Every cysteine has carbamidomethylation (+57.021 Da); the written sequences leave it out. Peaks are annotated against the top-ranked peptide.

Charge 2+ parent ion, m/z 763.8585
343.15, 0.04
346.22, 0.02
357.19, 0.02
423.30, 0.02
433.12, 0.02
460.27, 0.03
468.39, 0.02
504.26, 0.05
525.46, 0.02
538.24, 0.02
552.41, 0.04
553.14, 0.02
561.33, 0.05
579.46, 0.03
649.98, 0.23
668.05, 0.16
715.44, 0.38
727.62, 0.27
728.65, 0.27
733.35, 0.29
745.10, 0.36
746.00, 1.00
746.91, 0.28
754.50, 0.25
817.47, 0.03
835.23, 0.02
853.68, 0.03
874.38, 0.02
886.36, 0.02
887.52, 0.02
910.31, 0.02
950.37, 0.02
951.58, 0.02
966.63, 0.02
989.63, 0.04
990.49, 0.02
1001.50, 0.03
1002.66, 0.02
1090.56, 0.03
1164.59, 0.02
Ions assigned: none
Best candidate: no peptide assigned

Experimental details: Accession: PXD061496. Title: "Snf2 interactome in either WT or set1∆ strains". Species sampled: Saccharomyces cerevisiae. Recorded for this sample: material: Snf2-GFP affinity purification; extract: GFP nanobody pull-down, in-gel trypsin digest. Cleaved with trypsin. The instrument in this experiment was Orbitrap Fusion. Fragments were measured at unit resolution, so match them within 0.5 m/z.